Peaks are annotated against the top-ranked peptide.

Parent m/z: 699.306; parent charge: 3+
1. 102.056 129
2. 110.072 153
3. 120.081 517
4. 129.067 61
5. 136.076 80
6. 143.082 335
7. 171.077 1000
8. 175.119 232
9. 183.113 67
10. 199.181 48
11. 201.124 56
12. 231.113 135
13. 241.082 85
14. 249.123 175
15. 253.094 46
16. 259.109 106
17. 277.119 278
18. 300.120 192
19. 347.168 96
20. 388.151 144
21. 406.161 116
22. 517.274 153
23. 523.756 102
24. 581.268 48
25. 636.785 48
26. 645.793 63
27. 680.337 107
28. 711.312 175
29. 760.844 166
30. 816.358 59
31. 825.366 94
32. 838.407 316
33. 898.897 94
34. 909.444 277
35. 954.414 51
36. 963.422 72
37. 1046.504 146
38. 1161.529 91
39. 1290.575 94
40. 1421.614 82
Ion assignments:
175.119  y1+ +R
347.168  y3+ +GD
517.274  y5+ +GL
680.337  y6+ +Y
838.407  y8+ +GT
909.444  y9+ +A
1046.504  y10+ +H
523.756  y10++
1161.529  y11+ +D
581.268  y11++
1290.575  y12+ +E
645.793  y12++
1421.614  y13+ +M
711.312  y13++
760.844  y14++ +V
825.366  y15++ +E
898.897  y16++ +F
963.422  y17++ +E
171.077  b1+ +(ac)-Q
300.120  b2+ +E
636.785  y12-H2O++
816.358  y15-H2O++
954.414  y17-H2O++
143.082  a1+
129.067  int(AG)
249.123  int(EF-CO)
253.094  int(DH)
259.109  int(EF-H2O)
277.119  int(EF)
388.151  int(EFE-H2O)
406.161  int(EFE)
102.056  immonium E
110.072  immonium H
120.081  immonium F
136.076  immonium Y
Hits: {"(ac)-QEFEVMEDHAGTYGLGDR": "probable, 90%"}
Modified residues: acetylation on the N-terminus; Monoisotopic mass: 2094.8953 Da; Cleavages seen: 14 of 17; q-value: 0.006; Species: Homo sapiens; Precursor neutral mass: 2094.896 Da

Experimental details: The sample comes from Homo sapiens. Recorded for this sample: material: recombinant tau 0N4R protein; genotype: wild type tau; treatment: PKA then GSK-3beta phosphorylation. Proteins were proteolysed with trypsin. Data were collected on Q Exactive.